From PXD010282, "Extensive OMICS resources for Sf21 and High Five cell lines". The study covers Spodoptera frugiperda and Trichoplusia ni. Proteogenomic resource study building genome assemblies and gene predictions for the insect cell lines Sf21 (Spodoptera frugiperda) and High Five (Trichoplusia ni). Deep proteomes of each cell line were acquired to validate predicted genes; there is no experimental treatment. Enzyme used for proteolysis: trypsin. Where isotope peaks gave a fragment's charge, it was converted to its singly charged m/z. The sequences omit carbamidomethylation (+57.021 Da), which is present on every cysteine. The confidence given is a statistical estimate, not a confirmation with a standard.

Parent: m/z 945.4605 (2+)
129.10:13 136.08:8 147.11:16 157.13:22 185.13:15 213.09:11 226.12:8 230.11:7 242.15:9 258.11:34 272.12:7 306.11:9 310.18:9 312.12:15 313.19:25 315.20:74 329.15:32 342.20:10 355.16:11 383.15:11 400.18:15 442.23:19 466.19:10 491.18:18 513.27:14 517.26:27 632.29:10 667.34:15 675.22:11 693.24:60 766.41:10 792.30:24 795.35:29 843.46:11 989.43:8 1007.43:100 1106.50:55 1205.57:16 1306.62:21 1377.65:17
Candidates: {"AIQEAATVVPDYDSDPAK": "confident"}
Modified residues: none | Molecular formula: C82H128N20O31 | Calculated monoisotopic mass: 1888.9054 Da | Precursor error: +0.5 ppm | Matched intensity: 85% | Observed mass: 1888.906 Da | Order taken from the database: A1-I2, P10-D11, S14-D15, P16-A17
Explained peaks: 129.10 [y1-H2O]; 136.08 [Imm-Y]; 147.11 [y1]; 157.13 [a2]; 185.13 [b2]; 213.09 [int(PD)]; 230.11 [int(QE-CO)]; 242.15 [int(IQ)]; 258.11 [int(QE)]; 272.12 [int(EAA)]; 313.19 [b3]; 315.20 [y3]; 329.15 [int(QEA)]; 400.18 [int(QEAA)]; 442.23 [b4]; 491.18 [int(PDYD)]; 513.27 [b5]; 517.26 [y5]; 632.29 [y6]; 667.34 [b7-H2O]; 693.24 [int(PDYDSD)]; 766.41 [b8-H2O]; 795.35 [y7]; 989.43 [y9-H2O]; 1007.43 [y9]; 1106.50 [y10]; 1205.57 [y11]; 1306.62 [y12]; 1377.65 [y13]